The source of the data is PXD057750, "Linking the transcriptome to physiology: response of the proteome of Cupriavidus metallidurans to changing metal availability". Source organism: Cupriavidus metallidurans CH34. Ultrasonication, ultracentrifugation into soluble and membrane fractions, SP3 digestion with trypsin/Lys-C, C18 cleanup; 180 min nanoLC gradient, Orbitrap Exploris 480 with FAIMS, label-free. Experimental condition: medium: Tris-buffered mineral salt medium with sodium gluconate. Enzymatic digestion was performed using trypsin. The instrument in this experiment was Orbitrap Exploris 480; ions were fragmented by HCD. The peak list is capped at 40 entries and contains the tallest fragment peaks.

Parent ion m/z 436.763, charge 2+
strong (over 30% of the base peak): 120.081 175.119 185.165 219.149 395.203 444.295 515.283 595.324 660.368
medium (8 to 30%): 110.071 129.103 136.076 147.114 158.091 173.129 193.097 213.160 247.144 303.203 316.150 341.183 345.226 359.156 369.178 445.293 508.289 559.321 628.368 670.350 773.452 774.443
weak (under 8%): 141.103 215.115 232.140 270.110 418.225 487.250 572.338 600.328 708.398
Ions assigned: 175.119 (y1), 232.140 (y2), 345.226 (y3), 444.295 (y4), 559.321 (y5), 660.368 (y6), 773.452 (y7), 213.160 (b2), 158.091 (y1-NH3), 215.115 (y2-NH3), 185.165 (a2), 316.150 (int(TDV))
Possible sequences: {"VLTDVLGR": "secure, 99%"}
PTMs: none | Molecular formula: C38H69N11O12 | Intensity explained: 41% | Bonds covered: 7 of 7 | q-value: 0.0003 | Source protein: Aminotransferase (DegT/DnrJ/EryC1/StrS-family) (Rmet_2724, Q1LJS9) | Protein positions: 381-388 | Protein's organism: Cupriavidus metallidurans